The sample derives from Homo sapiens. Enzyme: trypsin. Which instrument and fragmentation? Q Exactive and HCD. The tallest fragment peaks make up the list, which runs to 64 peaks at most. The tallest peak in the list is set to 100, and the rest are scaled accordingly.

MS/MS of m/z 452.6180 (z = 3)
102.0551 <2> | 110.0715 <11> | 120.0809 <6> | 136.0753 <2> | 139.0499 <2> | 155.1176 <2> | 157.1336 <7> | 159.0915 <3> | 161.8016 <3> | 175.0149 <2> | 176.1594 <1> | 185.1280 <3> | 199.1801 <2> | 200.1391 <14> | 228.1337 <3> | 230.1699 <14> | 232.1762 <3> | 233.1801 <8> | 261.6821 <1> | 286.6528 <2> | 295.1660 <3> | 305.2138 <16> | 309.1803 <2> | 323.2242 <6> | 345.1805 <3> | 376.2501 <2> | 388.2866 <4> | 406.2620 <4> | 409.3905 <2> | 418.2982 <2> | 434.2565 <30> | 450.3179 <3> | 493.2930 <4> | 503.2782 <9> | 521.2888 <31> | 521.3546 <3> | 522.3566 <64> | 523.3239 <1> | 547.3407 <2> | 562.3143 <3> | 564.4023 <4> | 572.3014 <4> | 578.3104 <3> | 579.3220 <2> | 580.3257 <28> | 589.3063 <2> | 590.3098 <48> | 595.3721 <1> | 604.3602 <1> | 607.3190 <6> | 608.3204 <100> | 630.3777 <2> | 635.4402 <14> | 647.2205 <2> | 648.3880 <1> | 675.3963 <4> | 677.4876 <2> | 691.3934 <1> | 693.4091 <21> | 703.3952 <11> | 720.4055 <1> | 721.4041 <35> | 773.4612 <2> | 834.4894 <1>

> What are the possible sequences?
[TMTpro]-ESSILAK[TMTpro] (prob. 85%); else another sequence or form (prob. 15%)

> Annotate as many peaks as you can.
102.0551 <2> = immonium E | 110.0715 <11> = n/a | 120.0809 <6> = n/a | 136.0753 <2> = n/a | 139.0499 <2> = n/a | 155.1176 <2> = n/a | 157.1336 <7> = int(LA-CO) | 159.0915 <3> = n/a | 161.8016 <3> = n/a | 175.0149 <2> = n/a | 176.1594 <1> = n/a | 185.1280 <3> = int(LA) | 199.1801 <2> = n/a | 200.1391 <14> = n/a | 228.1337 <3> = n/a | 230.1699 <14> = n/a | 232.1762 <3> = n/a | 233.1801 <8> = n/a | 261.6821 <1> = y2 2+ | 286.6528 <2> = n/a | 295.1660 <3> = n/a | 305.2138 <16> = whole tag | 309.1803 <2> = n/a | 323.2242 <6> = n/a | 345.1805 <3> = n/a | 376.2501 <2> = n/a | 388.2866 <4> = n/a | 406.2620 <4> = a1 | 409.3905 <2> = n/a | 418.2982 <2> = n/a | 434.2565 <30> = b1 | 450.3179 <3> = n/a | 493.2930 <4> = a2 | 503.2782 <9> = b2-H2O | 521.2888 <31> = b2 | 521.3546 <3> = n/a | 522.3566 <64> = y2 | 523.3239 <1> = n/a | 547.3407 <2> = n/a | 562.3143 <3> = n/a | 564.4023 <4> = n/a | 572.3014 <4> = n/a | 578.3104 <3> = n/a | 579.3220 <2> = n/a | 580.3257 <28> = a3 | 589.3063 <2> = n/a | 590.3098 <48> = b3-H2O | 595.3721 <1> = n/a | 604.3602 <1> = n/a | 607.3190 <6> = n/a | 608.3204 <100> = b3 | 630.3777 <2> = n/a | 635.4402 <14> = y3 | 647.2205 <2> = n/a | 648.3880 <1> = n/a | 675.3963 <4> = n/a | 677.4876 <2> = n/a | 691.3934 <1> = n/a | 693.4091 <21> = a4 | 703.3952 <11> = b4-H2O | 720.4055 <1> = n/a | 721.4041 <35> = b4 | 773.4612 <2> = n/a | 834.4894 <1> = b5

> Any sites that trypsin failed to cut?
None were missed.

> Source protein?
AP-2 complex subunit alpha-1 (AP2A1, O95782), residues 609 to 615; number of other genes with the same peptide: 2.

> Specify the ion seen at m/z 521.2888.
For m/z 521.2888, the assignment is b2: the first 2 residues (ES), charge 1+.